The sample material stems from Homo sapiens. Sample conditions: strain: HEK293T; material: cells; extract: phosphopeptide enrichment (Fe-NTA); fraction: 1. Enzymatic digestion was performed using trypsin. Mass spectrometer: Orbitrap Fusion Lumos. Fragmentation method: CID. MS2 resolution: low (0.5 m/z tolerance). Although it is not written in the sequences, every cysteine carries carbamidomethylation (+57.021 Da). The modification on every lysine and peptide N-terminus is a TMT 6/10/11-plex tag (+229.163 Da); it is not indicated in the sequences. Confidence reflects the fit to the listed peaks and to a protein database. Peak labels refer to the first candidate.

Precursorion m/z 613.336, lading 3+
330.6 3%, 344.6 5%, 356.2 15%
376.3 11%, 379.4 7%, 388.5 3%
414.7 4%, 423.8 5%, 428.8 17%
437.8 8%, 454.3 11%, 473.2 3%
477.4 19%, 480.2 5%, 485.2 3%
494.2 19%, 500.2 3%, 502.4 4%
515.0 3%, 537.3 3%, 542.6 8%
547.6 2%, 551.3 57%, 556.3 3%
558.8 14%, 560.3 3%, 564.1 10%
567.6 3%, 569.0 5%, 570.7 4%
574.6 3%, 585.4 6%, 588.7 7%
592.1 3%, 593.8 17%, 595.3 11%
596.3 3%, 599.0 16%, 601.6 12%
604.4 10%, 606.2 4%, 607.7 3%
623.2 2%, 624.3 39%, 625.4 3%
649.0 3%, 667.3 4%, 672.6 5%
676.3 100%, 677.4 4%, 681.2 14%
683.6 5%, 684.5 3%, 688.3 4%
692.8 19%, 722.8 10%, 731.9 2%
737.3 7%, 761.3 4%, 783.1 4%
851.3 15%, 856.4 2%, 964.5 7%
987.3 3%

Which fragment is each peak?
356.2 → b2-H3PO4
376.3 → y1
428.8 → b6-H2O²⁺
437.8 → b6²⁺
454.3 → b2
477.4 → y2
494.2 → b7²⁺
502.4 → b8-H3PO4²⁺
551.3 → b3 or b8²⁺
558.8 → b9-H3PO4²⁺
599.0 → b9-H2O²⁺
624.3 → y3
625.4 → y3 13C
681.2 → b10²⁺
688.3 → b4
692.8 → y10²⁺
722.8 → b11-H2O²⁺
731.9 → b11²⁺
737.3 → y4
851.3 → y5
964.5 → y6

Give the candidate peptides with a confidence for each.
GS(ph)PHSVINIFTK (0.95)

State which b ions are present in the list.
b2, b4, b6, b7, b10 and b11.